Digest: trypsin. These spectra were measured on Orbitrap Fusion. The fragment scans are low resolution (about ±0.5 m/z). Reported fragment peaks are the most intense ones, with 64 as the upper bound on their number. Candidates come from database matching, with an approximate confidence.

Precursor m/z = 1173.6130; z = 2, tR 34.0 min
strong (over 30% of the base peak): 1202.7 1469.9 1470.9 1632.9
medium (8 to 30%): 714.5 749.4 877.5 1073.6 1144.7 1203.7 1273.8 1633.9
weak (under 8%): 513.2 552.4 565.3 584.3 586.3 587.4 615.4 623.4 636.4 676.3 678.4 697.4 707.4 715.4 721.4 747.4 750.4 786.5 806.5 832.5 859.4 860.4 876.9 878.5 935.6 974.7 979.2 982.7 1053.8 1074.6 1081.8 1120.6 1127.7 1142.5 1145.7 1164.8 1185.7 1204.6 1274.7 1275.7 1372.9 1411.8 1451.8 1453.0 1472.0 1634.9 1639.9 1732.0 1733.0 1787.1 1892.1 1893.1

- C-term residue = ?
  That is lysine (K).

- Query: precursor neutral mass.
  Multiplying (m/z − 1.00728) by 2 gives a neutral mass of 2345.211 Da.

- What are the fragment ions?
  806.5 = y7 | 935.6 = y8 +E | 1202.7 = y11 +PGI | 1273.8 = y12 +A | 1372.9 = y13 +V | 1469.9 = y14 +P | 1632.9 = y15 +Y | 1732.0 = y16 +V | 1892.1 = y17 +C(+57.02) | 714.5 = b7 | 877.5 = b8 +Y | 1073.6 = b10 +PV | 1144.7 = b11 +A | 1411.8 = b14 +PGI | 1639.9 = b16 +EV | 1453.0 = y14-NH3 | 697.4 = b7-NH3 | 859.4 = b8-H2O | 860.4 = b8-NH3 | 715.4 = b7 M+1 | 878.5 = b8 M+1 | 1074.6 = b10 M+1 | 1145.7 = b11 M+1 | 1203.7 = y11 M+1 | 1274.7 = y12 M+1 | 1470.9 = y14 M+1 | 1633.9 = y15 M+1 | 1733.0 = y16 M+1 | 1893.1 = y17 M+1

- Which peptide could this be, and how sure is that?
  ALQAAC(+57.02)VYPVAPGIEVFTNTPK - secure

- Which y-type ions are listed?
  y7, y8, y11, y12, y13, y14, y15, y16 and y17.